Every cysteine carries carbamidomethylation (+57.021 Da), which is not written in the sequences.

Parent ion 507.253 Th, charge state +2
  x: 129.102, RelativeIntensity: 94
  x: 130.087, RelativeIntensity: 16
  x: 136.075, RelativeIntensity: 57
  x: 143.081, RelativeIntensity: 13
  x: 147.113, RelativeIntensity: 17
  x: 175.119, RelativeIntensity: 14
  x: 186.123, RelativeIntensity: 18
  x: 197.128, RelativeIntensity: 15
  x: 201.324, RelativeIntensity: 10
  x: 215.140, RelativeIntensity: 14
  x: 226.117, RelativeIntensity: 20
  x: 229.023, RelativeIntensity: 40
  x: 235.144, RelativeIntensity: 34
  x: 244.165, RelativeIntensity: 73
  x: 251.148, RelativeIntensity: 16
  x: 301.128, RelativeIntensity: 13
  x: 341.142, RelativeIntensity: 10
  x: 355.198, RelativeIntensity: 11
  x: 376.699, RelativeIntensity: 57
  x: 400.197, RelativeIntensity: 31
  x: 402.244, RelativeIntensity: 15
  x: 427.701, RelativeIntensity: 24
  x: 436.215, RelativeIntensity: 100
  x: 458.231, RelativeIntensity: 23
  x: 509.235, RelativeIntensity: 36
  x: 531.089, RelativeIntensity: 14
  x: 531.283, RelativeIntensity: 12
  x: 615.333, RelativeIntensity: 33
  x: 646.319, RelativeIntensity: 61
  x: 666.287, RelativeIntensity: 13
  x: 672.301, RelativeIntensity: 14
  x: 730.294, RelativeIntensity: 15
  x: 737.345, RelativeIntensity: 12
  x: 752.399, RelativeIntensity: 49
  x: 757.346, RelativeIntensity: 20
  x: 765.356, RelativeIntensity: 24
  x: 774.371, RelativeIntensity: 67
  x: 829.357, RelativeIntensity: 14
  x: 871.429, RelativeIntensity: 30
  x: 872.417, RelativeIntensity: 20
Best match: AAPQDELGGR
How sure: high, 99%
Mods: none | Monoisotopic mass: 1012.4938 Da | Bond coverage: 6 of 9 | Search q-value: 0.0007 | Precursor neutral mass: 1012.491 Da
Peaks accounted for:
  x: 129.102, RelativeIntensity: 94, ann: none
  x: 130.087, RelativeIntensity: 16, ann: none
  x: 136.075, RelativeIntensity: 57, ann: none
  x: 143.081, RelativeIntensity: 13, ann: b(2)
  x: 147.113, RelativeIntensity: 17, ann: none
  x: 175.119, RelativeIntensity: 14, ann: y(1)
  x: 186.123, RelativeIntensity: 18, ann: none
  x: 197.128, RelativeIntensity: 15, ann: none
  x: 201.324, RelativeIntensity: 10, ann: none
  x: 215.140, RelativeIntensity: 14, ann: none
  x: 226.117, RelativeIntensity: 20, ann: none
  x: 229.023, RelativeIntensity: 40, ann: none
  x: 235.144, RelativeIntensity: 34, ann: none
  x: 244.165, RelativeIntensity: 73, ann: none
  x: 251.148, RelativeIntensity: 16, ann: none
  x: 301.128, RelativeIntensity: 13, ann: none
  x: 341.142, RelativeIntensity: 10, ann: internal PQD
  x: 355.198, RelativeIntensity: 11, ann: none
  x: 376.699, RelativeIntensity: 57, ann: none
  x: 400.197, RelativeIntensity: 31, ann: none
  x: 402.244, RelativeIntensity: 15, ann: y(4)
  x: 427.701, RelativeIntensity: 24, ann: y(8)-17^2+
  x: 436.215, RelativeIntensity: 100, ann: y(8)^2+
  x: 458.231, RelativeIntensity: 23, ann: none
  x: 509.235, RelativeIntensity: 36, ann: none
  x: 531.089, RelativeIntensity: 14, ann: none
  x: 531.283, RelativeIntensity: 12, ann: y(5)
  x: 615.333, RelativeIntensity: 33, ann: none
  x: 646.319, RelativeIntensity: 61, ann: y(6)
  x: 666.287, RelativeIntensity: 13, ann: none
  x: 672.301, RelativeIntensity: 14, ann: none
  x: 730.294, RelativeIntensity: 15, ann: none
  x: 737.345, RelativeIntensity: 12, ann: none
  x: 752.399, RelativeIntensity: 49, ann: none
  x: 757.346, RelativeIntensity: 20, ann: y(7)-17
  x: 765.356, RelativeIntensity: 24, ann: none
  x: 774.371, RelativeIntensity: 67, ann: y(7)
  x: 829.357, RelativeIntensity: 14, ann: none
  x: 871.429, RelativeIntensity: 30, ann: y(8)
  x: 872.417, RelativeIntensity: 20, ann: none

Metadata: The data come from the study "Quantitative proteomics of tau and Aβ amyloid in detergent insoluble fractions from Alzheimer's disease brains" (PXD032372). The sample analysed here came from Homo sapiens. The sample: material: frontal cortex; clinical group: Alzheimer's disease. Proteins were proteolysed with trypsin. Acquisition: HCD on Orbitrap Eclipse.